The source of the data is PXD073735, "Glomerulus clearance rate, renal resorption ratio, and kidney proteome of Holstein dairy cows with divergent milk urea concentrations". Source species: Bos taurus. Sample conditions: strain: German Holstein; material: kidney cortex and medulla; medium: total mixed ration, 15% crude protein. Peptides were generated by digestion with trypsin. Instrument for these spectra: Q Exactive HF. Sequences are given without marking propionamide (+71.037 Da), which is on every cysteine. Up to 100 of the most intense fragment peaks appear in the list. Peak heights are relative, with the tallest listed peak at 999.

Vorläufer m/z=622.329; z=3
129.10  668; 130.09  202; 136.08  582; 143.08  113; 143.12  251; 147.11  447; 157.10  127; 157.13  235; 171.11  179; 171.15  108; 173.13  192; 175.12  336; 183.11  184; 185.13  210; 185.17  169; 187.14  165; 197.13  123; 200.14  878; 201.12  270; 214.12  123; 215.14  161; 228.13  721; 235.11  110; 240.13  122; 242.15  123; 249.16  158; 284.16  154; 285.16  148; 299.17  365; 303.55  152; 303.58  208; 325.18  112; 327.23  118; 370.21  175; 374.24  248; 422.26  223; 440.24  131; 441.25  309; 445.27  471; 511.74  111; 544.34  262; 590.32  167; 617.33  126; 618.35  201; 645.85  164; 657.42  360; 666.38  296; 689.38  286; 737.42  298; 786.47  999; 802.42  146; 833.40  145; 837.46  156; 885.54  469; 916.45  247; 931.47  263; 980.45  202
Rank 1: NLAAAYDNFVELVANLK (confidence 99%)
PTMs: none
Elemental formula: C85H133N21O26
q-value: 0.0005
Source protein: Programmed cell death 6-interacting protein (PDCD6IP, E1BKM4)
Neutral mass: 1863.965 Da
Ions assigned: y1-H2O (129.10) | y1-NH3 (130.09) | imm Y (136.08) | internal-AA (143.08) | internal-VA-CO (143.12) | y1 (147.11) | internal-LA-CO (157.13) | internal-VA (171.11) | internal-LA (185.13) | a2 (200.14) | internal-AAA (214.12) | b2 (228.13) | internal-AY (235.11) | internal-VAN (285.16) | b3 (299.17) | b4 (370.21) | y3 (374.24) | b5 (441.25) | y4 (445.27) | y5 (544.34) | y6 (657.42) | y7 (786.47) | y8 (885.54) | b9 (980.45)